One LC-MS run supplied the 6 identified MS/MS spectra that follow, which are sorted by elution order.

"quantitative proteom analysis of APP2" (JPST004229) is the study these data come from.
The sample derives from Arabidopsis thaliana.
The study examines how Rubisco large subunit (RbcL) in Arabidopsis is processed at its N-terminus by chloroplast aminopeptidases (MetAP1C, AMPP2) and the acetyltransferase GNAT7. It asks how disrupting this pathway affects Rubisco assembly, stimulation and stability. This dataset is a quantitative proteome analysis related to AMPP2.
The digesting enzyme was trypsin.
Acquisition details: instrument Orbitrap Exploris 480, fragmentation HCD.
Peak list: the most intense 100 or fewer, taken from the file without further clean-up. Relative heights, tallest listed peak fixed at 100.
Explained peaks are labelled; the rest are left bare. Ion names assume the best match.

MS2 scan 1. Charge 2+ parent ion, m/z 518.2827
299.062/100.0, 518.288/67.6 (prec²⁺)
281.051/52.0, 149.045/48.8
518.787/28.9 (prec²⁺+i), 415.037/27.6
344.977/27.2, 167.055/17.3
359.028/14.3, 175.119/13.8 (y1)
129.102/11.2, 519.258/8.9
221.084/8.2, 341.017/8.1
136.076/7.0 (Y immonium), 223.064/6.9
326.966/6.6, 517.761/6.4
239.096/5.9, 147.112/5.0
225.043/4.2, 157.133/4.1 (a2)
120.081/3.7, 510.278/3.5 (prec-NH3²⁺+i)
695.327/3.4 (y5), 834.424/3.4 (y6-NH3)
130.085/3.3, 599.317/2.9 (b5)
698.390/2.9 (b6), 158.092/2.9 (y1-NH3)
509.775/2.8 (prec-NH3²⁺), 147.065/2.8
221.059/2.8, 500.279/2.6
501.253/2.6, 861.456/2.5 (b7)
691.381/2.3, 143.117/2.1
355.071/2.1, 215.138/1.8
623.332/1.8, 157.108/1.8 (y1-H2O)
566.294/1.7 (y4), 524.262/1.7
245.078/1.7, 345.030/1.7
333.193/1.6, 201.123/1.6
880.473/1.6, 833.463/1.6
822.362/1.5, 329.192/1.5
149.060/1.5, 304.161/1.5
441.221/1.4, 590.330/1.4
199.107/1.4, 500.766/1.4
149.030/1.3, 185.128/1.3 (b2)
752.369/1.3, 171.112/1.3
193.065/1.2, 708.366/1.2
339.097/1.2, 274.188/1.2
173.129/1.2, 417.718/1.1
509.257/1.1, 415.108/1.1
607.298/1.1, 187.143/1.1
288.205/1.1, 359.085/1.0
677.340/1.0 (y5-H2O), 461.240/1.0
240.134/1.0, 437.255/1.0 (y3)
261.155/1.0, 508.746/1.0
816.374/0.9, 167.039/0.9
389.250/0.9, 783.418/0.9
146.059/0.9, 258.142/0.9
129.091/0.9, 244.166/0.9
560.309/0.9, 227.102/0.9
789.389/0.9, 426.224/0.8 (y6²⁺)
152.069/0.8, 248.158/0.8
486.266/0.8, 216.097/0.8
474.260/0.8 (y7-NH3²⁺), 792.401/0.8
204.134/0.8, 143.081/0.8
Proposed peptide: ALREEVYR
Confidence: good
Close rivals: nothing close
Molecular formula: C45H74N14O14
Precursor neutral mass: 1034.551 Da

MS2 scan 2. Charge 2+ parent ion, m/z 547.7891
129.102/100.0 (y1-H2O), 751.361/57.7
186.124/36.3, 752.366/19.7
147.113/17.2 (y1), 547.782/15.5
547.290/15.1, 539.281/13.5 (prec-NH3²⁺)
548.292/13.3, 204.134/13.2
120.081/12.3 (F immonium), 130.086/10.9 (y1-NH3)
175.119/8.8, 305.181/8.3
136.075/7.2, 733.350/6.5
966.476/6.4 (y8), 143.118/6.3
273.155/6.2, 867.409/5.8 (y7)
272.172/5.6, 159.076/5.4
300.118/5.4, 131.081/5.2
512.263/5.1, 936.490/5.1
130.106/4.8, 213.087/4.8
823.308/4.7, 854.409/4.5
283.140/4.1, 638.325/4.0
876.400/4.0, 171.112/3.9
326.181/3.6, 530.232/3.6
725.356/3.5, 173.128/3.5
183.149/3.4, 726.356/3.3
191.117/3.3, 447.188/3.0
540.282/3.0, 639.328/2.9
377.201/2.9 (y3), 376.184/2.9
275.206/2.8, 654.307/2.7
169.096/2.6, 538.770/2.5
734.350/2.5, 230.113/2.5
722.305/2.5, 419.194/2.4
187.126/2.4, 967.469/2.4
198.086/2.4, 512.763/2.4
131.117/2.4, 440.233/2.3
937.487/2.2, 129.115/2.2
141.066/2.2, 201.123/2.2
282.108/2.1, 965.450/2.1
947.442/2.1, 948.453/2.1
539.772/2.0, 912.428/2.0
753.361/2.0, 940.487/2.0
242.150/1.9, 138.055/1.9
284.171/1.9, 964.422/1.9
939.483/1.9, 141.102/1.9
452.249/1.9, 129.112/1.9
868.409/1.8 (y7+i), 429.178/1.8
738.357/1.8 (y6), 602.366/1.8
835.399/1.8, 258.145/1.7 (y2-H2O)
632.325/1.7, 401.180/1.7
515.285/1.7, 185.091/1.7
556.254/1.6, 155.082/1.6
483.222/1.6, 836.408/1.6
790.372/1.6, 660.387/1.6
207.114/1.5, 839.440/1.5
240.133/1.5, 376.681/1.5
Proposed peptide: KVEDFVTEK
Confidence: good
Close rivals: nothing close
Molecular formula: C49H79N11O17
Precursor neutral mass: 1093.564 Da

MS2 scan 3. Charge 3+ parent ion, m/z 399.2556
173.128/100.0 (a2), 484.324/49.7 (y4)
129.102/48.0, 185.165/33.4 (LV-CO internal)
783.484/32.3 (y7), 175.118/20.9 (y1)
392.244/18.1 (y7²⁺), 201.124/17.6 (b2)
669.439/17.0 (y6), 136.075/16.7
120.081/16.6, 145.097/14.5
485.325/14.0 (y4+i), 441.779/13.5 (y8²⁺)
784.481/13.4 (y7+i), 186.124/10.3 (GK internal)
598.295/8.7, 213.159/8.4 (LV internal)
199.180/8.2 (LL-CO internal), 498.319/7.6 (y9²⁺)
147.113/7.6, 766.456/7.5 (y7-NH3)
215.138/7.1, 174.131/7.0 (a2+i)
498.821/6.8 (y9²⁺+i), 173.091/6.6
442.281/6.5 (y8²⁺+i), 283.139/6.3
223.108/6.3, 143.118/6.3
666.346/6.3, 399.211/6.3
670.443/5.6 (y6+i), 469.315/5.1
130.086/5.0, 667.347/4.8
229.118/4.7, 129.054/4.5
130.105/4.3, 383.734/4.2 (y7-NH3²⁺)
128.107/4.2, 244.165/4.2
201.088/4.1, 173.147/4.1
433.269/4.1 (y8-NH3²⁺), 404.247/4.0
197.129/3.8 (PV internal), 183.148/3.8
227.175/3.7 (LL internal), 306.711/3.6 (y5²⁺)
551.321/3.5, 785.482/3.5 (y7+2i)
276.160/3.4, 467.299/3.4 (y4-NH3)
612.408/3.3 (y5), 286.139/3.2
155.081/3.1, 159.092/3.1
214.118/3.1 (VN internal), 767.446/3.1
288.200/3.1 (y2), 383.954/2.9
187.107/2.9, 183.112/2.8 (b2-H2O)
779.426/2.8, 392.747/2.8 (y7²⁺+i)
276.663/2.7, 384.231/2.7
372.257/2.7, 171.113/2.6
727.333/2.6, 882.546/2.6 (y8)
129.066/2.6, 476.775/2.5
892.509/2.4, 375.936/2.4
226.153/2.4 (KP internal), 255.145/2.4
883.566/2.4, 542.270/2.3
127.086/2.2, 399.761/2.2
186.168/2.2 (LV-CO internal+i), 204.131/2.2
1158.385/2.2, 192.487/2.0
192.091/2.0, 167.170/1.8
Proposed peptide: SLLVNGKPVIR
Confidence: firm
Close rivals: nothing close
Molecular formula: C54H98N16O14
Precursor neutral mass: 1194.745 Da

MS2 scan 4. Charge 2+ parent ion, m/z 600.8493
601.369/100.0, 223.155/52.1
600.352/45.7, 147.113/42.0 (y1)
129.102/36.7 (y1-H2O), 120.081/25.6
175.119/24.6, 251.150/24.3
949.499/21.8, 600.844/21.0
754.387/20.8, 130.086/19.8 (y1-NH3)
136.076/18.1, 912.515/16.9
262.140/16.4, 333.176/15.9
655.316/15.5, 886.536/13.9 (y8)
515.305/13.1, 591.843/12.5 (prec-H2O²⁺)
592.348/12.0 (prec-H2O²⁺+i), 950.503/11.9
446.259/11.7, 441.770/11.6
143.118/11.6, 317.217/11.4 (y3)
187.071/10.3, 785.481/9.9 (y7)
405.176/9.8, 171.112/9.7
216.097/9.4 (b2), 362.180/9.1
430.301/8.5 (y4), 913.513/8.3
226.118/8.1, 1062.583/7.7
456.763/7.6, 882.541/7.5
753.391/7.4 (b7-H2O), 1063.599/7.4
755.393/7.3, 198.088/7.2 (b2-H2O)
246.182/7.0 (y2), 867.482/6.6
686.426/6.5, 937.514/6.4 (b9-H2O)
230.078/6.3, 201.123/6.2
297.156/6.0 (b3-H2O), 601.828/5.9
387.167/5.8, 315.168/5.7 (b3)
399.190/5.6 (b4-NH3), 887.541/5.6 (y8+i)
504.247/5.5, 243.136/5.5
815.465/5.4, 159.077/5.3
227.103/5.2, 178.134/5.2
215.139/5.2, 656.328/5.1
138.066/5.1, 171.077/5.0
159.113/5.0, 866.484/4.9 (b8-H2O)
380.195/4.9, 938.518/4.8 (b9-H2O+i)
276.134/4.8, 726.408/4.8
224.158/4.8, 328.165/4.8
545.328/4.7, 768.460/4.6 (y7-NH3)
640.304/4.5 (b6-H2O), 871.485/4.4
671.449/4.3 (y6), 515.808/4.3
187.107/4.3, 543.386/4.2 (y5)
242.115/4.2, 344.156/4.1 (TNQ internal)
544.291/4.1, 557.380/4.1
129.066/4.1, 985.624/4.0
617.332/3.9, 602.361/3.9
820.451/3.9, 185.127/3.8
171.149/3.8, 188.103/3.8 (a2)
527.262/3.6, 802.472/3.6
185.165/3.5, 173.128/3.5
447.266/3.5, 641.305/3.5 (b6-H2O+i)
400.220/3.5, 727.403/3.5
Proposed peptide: QSVTNQLLAVK
Confidence: firm
Close rivals: nothing close
Molecular formula: C52H93N15O17
Organism: Arabidopsis thaliana
Precursor neutral mass: 1199.684 Da
Further peaks fit a co-eluting peptide: HIEFQVLADK (2+, m/z 600.33): b2 = 251.150, y2 = 262.140, y3 = 333.176, b3 = 380.195, y4 = 446.259, b4 = 527.262, y5 = 545.328, b5 = 655.316, b6 = 754.387, y7 = 820.451, y8 = 949.499, y9 = 1062.583

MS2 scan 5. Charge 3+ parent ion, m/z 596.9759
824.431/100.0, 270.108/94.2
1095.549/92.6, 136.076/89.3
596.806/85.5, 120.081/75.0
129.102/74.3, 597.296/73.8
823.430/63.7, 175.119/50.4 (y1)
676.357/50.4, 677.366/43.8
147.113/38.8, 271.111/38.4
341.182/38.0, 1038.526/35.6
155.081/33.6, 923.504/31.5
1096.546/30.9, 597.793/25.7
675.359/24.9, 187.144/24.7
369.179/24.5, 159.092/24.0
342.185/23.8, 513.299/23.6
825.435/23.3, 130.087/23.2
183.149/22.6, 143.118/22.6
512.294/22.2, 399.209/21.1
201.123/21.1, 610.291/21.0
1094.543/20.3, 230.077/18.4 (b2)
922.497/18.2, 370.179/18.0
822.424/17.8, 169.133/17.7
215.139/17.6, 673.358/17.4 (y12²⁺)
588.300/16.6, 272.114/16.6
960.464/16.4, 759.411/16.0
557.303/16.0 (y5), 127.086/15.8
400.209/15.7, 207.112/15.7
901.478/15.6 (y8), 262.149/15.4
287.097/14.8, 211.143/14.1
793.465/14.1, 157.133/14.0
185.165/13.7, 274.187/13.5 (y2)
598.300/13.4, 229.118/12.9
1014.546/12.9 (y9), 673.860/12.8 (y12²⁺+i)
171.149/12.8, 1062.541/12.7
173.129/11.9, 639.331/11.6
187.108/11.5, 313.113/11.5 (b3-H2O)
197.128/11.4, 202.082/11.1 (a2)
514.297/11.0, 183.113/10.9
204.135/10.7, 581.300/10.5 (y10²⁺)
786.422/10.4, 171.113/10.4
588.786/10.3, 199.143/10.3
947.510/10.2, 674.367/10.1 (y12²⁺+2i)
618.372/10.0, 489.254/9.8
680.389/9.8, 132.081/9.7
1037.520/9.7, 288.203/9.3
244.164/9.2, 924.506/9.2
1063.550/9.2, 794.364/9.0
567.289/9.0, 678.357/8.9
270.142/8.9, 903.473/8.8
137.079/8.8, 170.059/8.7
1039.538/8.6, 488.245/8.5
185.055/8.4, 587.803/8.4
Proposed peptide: DNTIAIM[Oxidation]LDTKGPEVR
Confidence: good
Close rivals: nothing close
Molecular formula: C75H129N21O27S
Precursor neutral mass: 1787.906 Da

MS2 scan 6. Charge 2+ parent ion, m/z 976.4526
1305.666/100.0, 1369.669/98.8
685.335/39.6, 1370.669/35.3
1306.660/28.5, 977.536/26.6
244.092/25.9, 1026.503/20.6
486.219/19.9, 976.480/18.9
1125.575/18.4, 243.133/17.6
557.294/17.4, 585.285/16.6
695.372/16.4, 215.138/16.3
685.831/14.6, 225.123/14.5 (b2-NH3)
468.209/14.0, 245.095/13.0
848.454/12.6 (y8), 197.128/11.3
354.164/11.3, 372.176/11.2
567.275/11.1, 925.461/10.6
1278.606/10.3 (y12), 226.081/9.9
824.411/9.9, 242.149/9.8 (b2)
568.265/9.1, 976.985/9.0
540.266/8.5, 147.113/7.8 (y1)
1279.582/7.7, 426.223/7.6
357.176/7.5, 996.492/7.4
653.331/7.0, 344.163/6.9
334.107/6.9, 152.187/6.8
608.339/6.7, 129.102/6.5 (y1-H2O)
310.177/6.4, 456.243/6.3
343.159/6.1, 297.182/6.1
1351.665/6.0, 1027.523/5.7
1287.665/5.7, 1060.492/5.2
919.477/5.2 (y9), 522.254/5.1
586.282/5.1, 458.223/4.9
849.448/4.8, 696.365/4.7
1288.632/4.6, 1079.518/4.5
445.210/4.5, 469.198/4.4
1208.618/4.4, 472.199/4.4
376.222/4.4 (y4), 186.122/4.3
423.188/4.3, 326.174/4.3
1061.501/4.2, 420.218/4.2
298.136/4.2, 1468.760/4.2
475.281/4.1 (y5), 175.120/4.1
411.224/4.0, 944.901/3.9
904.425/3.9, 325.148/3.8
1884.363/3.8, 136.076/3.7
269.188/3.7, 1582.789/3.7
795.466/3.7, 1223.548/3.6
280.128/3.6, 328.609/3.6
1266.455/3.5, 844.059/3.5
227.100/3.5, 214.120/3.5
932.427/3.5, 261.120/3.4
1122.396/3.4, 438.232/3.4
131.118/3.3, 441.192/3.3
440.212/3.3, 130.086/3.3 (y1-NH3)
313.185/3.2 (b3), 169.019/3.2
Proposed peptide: IQADM[Oxidation]VDDEAPFEVSAAK
Confidence: good
Close rivals: nothing close
Molecular formula: C83H130N20O32S
Precursor neutral mass: 1950.891 Da